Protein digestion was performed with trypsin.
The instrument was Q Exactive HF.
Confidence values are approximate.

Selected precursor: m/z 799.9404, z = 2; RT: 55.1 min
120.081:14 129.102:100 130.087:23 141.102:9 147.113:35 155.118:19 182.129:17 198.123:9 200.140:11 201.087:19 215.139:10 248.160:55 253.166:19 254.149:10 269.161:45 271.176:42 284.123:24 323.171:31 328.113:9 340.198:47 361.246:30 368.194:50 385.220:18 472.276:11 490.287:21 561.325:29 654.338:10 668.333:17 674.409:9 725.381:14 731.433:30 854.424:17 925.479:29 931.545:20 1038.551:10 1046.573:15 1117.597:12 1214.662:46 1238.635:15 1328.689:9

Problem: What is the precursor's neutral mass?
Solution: Neutral mass = 2 × (m/z − 1.00728) = 1597.866 Da.

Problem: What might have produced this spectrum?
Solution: KAANPADSLGLAELTK (confidence 0.99)

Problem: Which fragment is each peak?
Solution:
129.10,y1-18
130.09,y1-17
147.11,y1
182.13,b2-18
200.14,b2
201.09,internal AE
215.14,internal LT
248.16,y2
253.17,b3-18
254.15,b3-17
271.18,b3
284.12,internal PAD
361.25,y3
368.19,b4-17
385.22,b4
472.28,y4-18
490.29,y4
561.33,y5
668.33,b7
674.41,y6
731.43,y7
925.48,b10
931.55,y9
1038.55,b11
1046.57,y10
1117.60,y11
1214.66,y12
1238.64,b13
1328.69,y13

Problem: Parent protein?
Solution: Uncharacterized protein (ALT_7902, A0AAN4TDK9, Aspergillus lentulus), residues 262 to 277 (not unique: other genes encoding it, 2).

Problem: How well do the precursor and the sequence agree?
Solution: The error is -0.8 ppm, given a calculated m/z of 799.9410.